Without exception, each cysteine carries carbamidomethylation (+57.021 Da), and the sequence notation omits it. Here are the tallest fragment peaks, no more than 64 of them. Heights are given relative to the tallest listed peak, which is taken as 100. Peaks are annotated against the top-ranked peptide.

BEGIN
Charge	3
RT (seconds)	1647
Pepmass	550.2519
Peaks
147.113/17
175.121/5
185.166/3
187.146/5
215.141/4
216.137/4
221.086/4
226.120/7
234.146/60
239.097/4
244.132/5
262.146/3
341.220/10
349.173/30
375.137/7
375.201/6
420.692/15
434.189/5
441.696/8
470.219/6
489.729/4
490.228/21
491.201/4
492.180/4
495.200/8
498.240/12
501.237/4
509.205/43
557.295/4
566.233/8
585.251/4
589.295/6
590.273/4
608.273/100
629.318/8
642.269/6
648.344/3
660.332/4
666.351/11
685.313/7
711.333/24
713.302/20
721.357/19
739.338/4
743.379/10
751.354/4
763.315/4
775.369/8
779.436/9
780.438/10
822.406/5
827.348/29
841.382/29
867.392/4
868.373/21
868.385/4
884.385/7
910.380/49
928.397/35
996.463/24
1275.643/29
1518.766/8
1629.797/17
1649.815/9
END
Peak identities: 147.113 y1 +K, 234.146 y2 +S, 349.173 y3 +N[Deamidated], 509.205 y4 +C, 608.273 y5 +V, 721.357 y6 +I, 822.406 y7 +T, 590.273 y11^2, 470.219 b4, 642.269 b6 +GD, 713.302 b7 +A, 827.348 b8 +N, 928.397 b9 +T, 216.137 y2-H2O, 492.180 y4-NH3, 685.313 y13-H2O^2, 910.380 b9-H2O, 187.146 int. TI-CO, 215.141 int. TI, 375.137 int. VCN[Deamidated]
Leading candidate: FNAHGDANTIVCN[Deamidated]SK (0.99)
Modifications: deamidation on N13; Formula: C68H105N21O25S; Monoisotopic mass: 1647.7311 Da; Matched intensity: 53%; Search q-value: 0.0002; Measured neutral mass: 1647.734 Da; Residues whose order the peaks leave open: F1-H4, G5-D6

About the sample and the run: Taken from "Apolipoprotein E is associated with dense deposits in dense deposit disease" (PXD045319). Source organism: Homo sapiens. The sample: material: laser-microdissected glomeruli (FFPE kidney biopsy); clinical group: C3 glomerulonephritis. Protease: trypsin.